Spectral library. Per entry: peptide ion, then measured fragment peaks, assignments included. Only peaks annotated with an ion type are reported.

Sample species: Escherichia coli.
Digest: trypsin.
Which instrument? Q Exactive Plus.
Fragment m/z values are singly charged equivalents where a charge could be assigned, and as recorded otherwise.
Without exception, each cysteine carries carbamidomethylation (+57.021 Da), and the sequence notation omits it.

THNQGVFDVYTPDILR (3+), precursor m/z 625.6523
120.0810	100	F immonium
136.0759	46	Y immonium
175.1186	19	y1
263.1029	40	FD internal
288.2030	23	y2
362.1704	11	VFD internal
401.2859	12	y3
516.3131	14	y4
538.2352	8	b5
613.3681	95	y5
637.3066	34	b6
714.4156	50	y6
877.4743	59	y7
899.3995	50	b8
998.4662	19	b9
ID confidence: 99%